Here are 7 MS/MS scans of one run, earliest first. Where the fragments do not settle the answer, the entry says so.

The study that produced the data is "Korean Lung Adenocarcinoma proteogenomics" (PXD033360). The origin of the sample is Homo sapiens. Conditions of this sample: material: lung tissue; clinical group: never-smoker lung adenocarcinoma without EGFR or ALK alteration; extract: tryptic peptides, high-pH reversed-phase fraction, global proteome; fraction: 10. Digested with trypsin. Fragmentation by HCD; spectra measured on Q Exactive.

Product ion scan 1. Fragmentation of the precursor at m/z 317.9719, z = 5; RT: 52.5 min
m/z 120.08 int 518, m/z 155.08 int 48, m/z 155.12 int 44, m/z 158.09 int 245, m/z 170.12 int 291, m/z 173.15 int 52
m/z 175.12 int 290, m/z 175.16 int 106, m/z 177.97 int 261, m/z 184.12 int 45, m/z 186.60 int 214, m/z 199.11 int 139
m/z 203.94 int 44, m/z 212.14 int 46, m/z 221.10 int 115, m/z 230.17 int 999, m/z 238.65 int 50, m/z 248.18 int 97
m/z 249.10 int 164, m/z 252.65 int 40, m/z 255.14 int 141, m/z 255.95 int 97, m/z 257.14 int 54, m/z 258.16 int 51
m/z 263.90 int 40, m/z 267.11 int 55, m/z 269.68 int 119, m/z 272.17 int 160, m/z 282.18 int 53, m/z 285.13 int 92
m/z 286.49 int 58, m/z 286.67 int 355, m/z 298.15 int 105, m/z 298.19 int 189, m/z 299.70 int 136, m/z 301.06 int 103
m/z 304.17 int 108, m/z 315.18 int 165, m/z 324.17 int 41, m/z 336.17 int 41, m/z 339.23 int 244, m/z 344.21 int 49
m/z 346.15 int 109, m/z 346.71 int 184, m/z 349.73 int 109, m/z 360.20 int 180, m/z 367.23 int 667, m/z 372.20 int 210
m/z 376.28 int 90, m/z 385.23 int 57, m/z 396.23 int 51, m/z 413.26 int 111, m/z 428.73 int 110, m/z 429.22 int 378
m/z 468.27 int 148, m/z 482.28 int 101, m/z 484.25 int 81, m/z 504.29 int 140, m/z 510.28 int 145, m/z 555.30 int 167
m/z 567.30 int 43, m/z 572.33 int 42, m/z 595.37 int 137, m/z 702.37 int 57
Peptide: [+229.1629]-HHPEHFSGRPR (secure, 99%)
Precursor error: +0.4 ppm | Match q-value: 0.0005
Fragment assignments: y1 at 175.12; y2 at 272.17; y5 at 572.33; y5²⁺ at 286.67; y6²⁺ at 360.20; y7²⁺ at 428.73; b1 at 367.23; b1²⁺ at 184.12; b2 at 504.29; b2²⁺ at 252.65; y1-NH3 at 158.09; y2-NH3 at 255.14; y4-NH3 at 468.27; y5-NH3 at 555.30; y6-NH3 at 702.37; y8-H2O²⁺ at 484.25; a1 at 339.23; F immonium at 120.08; cleaved tag at 230.17

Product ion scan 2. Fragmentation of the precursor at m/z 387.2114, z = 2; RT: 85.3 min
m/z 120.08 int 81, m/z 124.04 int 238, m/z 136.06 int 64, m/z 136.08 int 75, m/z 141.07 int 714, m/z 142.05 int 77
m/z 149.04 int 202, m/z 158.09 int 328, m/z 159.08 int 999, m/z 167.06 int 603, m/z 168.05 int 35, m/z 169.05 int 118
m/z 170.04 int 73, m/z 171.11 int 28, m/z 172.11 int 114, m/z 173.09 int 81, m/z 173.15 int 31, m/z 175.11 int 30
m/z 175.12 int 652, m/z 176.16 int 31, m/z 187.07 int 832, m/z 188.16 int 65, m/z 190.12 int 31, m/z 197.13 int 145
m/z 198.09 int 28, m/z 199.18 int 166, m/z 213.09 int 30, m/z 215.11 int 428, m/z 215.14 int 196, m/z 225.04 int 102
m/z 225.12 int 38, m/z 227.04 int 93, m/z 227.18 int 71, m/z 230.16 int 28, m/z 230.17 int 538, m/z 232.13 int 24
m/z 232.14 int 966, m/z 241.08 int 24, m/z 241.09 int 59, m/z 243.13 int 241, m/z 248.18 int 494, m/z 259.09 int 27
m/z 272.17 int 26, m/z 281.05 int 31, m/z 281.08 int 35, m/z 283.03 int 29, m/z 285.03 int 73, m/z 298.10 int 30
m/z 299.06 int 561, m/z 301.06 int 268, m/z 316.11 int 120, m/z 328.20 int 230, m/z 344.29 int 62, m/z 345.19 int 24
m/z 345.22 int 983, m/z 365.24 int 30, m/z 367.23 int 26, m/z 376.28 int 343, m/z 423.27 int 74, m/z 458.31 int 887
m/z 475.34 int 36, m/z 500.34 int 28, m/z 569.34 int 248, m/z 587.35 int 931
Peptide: [+42.0106]-GSELIGR (secure, 99%)
Precursor error: +0.4 ppm | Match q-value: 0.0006
Fragment assignments: y1 at 175.12; y2 at 232.14; y3 at 345.22; y4 at 458.31; y5 at 587.35; b2 at 187.07; b3 at 316.11; y1-NH3 at 158.09; y2-NH3 at 215.11; y3-NH3 at 328.20; y5-H2O at 569.34; b3-H2O at 298.10; a2 at 159.08; IG internal at 171.11; LI-CO internal at 199.18; EL-CO internal at 215.14; EL-H2O internal at 225.12; LI internal at 227.18; EL internal at 243.13

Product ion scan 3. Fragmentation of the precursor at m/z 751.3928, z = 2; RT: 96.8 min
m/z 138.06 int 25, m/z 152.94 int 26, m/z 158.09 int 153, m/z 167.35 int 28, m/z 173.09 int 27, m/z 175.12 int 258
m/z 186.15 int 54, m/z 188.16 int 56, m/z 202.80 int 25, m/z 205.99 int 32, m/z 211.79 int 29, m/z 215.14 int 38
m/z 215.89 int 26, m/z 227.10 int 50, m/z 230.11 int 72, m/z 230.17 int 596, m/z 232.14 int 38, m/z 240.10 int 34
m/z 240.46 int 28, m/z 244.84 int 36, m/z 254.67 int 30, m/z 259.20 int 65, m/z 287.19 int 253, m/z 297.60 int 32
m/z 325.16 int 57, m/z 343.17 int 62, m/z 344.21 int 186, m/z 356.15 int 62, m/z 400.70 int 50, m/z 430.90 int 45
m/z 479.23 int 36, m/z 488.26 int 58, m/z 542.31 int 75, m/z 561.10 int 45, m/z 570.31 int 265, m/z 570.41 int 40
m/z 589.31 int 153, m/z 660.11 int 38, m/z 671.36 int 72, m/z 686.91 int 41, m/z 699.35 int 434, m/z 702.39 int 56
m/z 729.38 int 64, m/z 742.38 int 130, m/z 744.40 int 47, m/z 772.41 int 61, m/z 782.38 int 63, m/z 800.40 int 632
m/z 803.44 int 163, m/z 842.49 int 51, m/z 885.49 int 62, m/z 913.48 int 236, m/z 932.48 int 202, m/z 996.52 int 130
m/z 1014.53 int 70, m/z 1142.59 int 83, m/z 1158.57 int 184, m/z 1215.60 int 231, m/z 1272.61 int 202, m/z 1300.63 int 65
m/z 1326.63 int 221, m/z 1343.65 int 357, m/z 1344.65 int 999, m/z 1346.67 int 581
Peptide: [+229.1629]-GGPEETITQQGR (secure, 99%)
Precursor error: -1.6 ppm | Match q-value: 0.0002
Fragment assignments: y1 at 175.12; y2 at 232.14; y4 at 488.26; y5 at 589.31; y6 at 702.39; y7 at 803.44; y8 at 932.48; y10 at 1158.57; y11 at 1215.60; b1 at 287.19; b2 at 344.21; b4 at 570.31; b5 at 699.35; b6 at 800.40; b7 at 913.48; b8 at 1014.53; b9 at 1142.59; y1-NH3 at 158.09; y3-NH3 at 343.17; b6-H2O at 782.38; b8-H2O at 996.52; a1 at 259.20; a4 at 542.31; a5 at 671.36; a6 at 772.41; a7 at 885.49; prec-H2O²⁺ at 742.38; TI internal at 215.14; PE internal at 227.10; TQ internal at 230.11; PEE internal at 356.15; cleaved tag at 230.17

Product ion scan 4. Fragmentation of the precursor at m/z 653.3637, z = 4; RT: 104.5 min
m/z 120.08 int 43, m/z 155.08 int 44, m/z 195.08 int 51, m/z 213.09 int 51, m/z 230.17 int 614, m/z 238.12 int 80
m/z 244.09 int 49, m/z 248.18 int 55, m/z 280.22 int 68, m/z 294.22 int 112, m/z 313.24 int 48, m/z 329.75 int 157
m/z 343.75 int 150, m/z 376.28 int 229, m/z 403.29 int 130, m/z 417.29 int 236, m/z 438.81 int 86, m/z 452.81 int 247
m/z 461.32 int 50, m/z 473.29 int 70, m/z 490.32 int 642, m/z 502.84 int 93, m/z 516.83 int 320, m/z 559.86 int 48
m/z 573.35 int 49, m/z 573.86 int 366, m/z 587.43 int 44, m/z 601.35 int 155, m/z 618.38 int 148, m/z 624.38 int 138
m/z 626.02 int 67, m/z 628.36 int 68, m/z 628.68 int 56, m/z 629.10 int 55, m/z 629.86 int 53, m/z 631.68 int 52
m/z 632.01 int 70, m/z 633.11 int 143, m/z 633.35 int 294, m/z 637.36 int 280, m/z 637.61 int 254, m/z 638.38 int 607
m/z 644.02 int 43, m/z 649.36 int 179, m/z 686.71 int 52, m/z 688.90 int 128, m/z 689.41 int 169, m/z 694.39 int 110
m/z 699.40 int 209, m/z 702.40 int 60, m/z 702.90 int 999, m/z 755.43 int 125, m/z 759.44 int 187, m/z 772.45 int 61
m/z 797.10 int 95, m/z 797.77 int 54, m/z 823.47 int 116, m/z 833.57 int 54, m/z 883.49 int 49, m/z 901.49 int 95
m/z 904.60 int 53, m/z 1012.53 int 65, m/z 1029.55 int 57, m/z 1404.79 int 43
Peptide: [+229.1629]-K[+229.1629]VFAQNEEIQEM[+15.9949]AQNK[+229.1629] (probable, 90%)
Precursor error: +6.3 ppm | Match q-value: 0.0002
Fragment assignments: y1 at 376.28; y2 at 490.32; y3 at 618.38; y4 at 689.41; b1 at 587.43; b1²⁺ at 294.22; b2²⁺ at 343.75; b3 at 833.57; b3²⁺ at 417.29; b4 at 904.60; b4²⁺ at 452.81; b5²⁺ at 516.83; b6²⁺ at 573.86; b7²⁺ at 638.38; b8 at 1404.79; b8²⁺ at 702.90; b9²⁺ at 759.44; b10²⁺ at 823.47; y2-NH3 at 473.29; y3-NH3 at 601.35; y5-CH4SO at 772.45; y6-CH4SO at 901.49; y7-CH4SO at 1029.55; b7-NH3²⁺ at 629.86; b8-NH3²⁺ at 694.39; prec-CH4SO⁴⁺ at 637.36; NE internal at 244.09; F immonium at 120.08; cleaved tag at 230.17; prec-CH4SO⁴⁺+i at 637.61

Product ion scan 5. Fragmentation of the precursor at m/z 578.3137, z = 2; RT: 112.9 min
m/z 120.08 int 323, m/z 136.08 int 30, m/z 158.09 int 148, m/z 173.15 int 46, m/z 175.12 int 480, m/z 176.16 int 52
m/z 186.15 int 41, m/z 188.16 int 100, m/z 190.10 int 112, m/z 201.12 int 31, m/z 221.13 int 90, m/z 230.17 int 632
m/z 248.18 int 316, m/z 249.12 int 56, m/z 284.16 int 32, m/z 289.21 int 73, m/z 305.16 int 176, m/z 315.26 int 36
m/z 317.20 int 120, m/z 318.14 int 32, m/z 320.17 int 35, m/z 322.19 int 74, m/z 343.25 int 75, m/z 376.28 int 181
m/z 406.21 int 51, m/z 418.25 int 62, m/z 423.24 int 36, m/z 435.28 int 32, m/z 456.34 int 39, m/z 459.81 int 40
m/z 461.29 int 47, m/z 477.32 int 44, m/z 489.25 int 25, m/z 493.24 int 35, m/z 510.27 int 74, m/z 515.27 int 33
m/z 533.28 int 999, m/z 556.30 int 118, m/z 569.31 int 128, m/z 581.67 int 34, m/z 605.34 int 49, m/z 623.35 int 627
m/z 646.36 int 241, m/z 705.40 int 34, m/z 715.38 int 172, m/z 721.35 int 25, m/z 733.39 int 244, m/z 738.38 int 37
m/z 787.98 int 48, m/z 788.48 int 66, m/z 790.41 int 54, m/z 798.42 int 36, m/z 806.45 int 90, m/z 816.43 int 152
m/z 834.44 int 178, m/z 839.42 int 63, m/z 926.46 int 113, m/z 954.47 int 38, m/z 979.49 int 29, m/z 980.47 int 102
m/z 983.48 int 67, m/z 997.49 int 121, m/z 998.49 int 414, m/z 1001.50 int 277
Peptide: [+229.1629]-STDISTFR (secure, 99%)
Precursor error: -0.5 ppm | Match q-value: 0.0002
Fragment assignments: y1 at 175.12; y2 at 322.19; y3 at 423.24; y4 at 510.27; y5 at 623.35; y6 at 738.38; y7 at 839.42; b1 at 317.20; b2 at 418.25; b3 at 533.28; b4 at 646.36; b5 at 733.39; b6 at 834.44; y1-NH3 at 158.09; y2-NH3 at 305.16; y3-NH3 at 406.21; y4-NH3 at 493.24; y5-H2O at 605.34; y6-NH3 at 721.35; b3-H2O at 515.27; b5-H2O at 715.38; b6-H2O at 816.43; a1 at 289.21; a5 at 705.40; a6 at 806.45; prec-H2O²⁺ at 569.31; IS internal at 201.12; TF-CO internal at 221.13; TF internal at 249.12; F immonium at 120.08; cleaved tag at 230.17

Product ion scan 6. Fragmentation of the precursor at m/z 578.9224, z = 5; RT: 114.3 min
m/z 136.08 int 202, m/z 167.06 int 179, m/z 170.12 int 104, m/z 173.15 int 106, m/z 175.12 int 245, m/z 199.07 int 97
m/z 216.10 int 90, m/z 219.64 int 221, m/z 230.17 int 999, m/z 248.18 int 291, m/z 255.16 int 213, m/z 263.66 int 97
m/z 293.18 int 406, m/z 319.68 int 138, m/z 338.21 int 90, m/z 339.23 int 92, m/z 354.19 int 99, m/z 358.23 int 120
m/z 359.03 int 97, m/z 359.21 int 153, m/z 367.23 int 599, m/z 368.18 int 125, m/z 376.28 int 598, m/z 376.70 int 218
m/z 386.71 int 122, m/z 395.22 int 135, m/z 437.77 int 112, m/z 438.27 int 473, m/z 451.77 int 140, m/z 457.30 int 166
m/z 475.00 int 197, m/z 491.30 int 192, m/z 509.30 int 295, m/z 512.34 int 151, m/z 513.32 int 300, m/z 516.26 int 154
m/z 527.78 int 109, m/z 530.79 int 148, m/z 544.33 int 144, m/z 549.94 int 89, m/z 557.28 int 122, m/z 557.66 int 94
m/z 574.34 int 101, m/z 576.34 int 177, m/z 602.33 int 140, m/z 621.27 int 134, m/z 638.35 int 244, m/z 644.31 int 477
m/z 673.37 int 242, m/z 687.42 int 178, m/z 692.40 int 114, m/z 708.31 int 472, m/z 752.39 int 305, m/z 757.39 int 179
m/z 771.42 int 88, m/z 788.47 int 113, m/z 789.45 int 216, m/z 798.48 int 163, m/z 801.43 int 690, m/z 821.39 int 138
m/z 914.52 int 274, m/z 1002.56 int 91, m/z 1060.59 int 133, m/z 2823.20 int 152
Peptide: [+229.1629]-HAAENPGK[+229.1629]YNILGTNTIM[+15.9949]DK[+229.1629] (favoured, 80%) or [+229.1629]-HAAENP[+15.9949]GK[+229.1629]YNILGTNTIMDK[+229.1629] (outside chance, 10%)
Fragment assignments (first sequence): y1 at 376.28; y2 at 491.30; b1 at 367.23; b2 at 438.27; b2²⁺ at 219.64; b3 at 509.30; b3²⁺ at 255.16; b4 at 638.35; b4²⁺ at 319.68; b5 at 752.39; b5²⁺ at 376.70; y3-CH4SO at 574.34; y4-CH4SO at 687.42; y5-CH4SO at 788.47; y8-CH4SO at 1060.59; b5-NH3²⁺ at 368.18; a1 at 339.23; PGK[+229.1629] internal at 512.34; GK[+229.1629]YN internal at 692.40; PGK[+229.1629]YN internal at 789.45; Y immonium at 136.08; cleaved tag at 230.17

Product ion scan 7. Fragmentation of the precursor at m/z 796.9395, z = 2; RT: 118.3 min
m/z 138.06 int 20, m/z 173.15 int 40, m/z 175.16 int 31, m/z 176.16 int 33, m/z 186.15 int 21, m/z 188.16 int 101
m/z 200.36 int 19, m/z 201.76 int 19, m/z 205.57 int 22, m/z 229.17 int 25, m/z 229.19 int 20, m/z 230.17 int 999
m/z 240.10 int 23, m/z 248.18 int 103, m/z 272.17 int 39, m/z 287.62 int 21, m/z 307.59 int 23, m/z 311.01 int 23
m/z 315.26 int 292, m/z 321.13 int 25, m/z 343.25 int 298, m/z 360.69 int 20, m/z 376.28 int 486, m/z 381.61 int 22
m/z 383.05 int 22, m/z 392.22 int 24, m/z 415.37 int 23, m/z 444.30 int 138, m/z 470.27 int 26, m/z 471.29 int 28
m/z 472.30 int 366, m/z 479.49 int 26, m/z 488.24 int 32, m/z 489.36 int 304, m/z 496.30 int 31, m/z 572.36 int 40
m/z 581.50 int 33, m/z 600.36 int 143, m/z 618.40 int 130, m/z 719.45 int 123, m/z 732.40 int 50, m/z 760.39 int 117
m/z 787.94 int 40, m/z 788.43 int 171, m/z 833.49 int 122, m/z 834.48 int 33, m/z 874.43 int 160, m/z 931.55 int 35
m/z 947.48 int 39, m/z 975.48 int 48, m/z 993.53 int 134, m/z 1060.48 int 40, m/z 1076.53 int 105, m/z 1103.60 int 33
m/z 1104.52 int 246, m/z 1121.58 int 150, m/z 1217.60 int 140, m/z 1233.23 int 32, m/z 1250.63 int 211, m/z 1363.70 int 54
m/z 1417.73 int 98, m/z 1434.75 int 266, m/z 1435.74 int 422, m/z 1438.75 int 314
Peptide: [+229.1629]-LEQC[+57.0215]NTELK[+229.1629] (secure, 99%)
Precursor error: -0.1 ppm | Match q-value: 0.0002
Fragment assignments: y1 at 376.28; y2 at 489.36; y3 at 618.40; y4 at 719.45; y5 at 833.49; y6 at 993.53; y7 at 1121.58; y8 at 1250.63; b1 at 343.25; b2 at 472.30; b3 at 600.36; b4 at 760.39; b5 at 874.43; b6 at 975.48; b7 at 1104.52; b8 at 1217.60; a1 at 315.26; a2 at 444.30; a3 at 572.36; a4 at 732.40; a6 at 947.48; a7 at 1076.53; prec-H2O²⁺ at 787.94; prec-NH3²⁺ at 788.43; cleaved tag at 230.17